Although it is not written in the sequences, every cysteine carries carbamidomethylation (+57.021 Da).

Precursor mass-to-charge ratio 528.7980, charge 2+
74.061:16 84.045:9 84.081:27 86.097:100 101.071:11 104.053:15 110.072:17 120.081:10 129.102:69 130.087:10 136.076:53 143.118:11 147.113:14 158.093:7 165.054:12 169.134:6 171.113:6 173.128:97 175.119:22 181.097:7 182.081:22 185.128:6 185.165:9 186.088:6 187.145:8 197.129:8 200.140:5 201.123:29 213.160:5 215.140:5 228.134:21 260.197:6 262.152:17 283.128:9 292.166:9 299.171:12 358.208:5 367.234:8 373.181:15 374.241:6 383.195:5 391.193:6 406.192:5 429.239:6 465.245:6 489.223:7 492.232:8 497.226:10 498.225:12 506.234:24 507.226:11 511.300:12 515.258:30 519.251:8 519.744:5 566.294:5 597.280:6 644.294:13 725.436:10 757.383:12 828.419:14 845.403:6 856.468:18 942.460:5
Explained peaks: 74.061 a1, 84.081 imm K-NH3, 86.097 imm L/I, 104.053 imm M, 110.072 imm H, 129.102 y1-H2O, 130.087 y1-NH3, 147.113 y1, 173.128 a2, 201.123 b2, 260.197 y2, 374.241 y3, 511.300 y4, 725.436 y6, 856.468 y7
First choice: TVMTIHNLK
Confidence: 99%
Other candidates: none
Elemental formula: C46H81N13O13S; Monoisotopic mass: 1055.5798 Da; Error: +1.6 ppm; Share of listed intensity explained: 46%; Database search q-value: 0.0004

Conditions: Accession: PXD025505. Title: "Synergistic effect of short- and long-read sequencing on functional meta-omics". Proteins co-extracted from frozen feces (Qiagen AllPrep, APP buffer precipitation); 1 µg run into one SDS gel band, in-gel reduction, alkylation and trypsin digestion; nanoLC-MS/MS with a 120 min gradient on a Q Exactive HF, data-dependent top-10. Sample conditions: organism: human gut metagenome; material: feces; clinical group: healthy; extract: protein fraction from sequential DNA/RNA/protein extraction, in-gel tryptic digest. Digestion: trypsin. Data were collected on Q Exactive HF.